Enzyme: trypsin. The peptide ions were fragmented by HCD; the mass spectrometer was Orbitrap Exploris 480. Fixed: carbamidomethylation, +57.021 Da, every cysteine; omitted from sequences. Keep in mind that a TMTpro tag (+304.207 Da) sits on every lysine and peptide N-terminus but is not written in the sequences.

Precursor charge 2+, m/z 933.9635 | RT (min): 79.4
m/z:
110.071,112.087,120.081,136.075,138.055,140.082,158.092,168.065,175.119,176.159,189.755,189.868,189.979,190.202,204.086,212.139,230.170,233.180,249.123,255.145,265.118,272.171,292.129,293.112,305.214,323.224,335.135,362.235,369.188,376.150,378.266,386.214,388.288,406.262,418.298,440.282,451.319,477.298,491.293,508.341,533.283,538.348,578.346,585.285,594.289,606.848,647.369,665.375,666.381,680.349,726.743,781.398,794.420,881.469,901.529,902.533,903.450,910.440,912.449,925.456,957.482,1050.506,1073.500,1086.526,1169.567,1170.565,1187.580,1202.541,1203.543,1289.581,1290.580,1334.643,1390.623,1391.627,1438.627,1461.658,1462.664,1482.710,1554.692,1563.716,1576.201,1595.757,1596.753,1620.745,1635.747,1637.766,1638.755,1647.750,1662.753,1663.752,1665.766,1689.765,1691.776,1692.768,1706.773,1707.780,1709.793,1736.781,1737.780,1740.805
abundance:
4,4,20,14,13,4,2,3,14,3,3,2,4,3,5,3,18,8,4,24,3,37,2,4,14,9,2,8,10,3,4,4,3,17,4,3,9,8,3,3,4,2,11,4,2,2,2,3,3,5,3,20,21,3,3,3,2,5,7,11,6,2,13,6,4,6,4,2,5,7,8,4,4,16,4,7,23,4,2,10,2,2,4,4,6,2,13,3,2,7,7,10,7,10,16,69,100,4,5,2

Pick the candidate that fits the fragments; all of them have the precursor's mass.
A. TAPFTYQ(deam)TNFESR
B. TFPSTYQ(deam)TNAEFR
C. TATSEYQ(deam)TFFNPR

Option C. Matching the b and y ions to the spectrum gives 5 for A, 4 for B and 22 for C.

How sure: 0.99
Peak labels:
imm. R-NH3	112.087
imm. F	120.081
imm. Y	136.075
y(1)-NH3	158.092
y(1)	175.119
y(2)-NH3	255.145
y(2)	272.171
cleaved tag	305.214
y(3)-NH3	369.188
a(1)	378.266
y(3)	386.214
b(1)	406.262
b(2)	477.298
y(4)	533.283
b(3)	578.346
b(4)-H2O	647.369
b(4)	665.375
y(5)	680.349
y(6)	781.398
b(5)	794.420
y(7)	910.440
p-NH3 2+	925.456
b(6)	957.482
y(8)	1073.500
b(7)	1086.526
b(8)-H2O	1169.567
b(8)	1187.580
y(9)	1202.541
y(10)	1289.581
y(10) 13C	1290.580
b(9)	1334.643
y(11)	1390.623
y(12)	1461.658
b(11)	1595.757
b(11) 13C	1596.753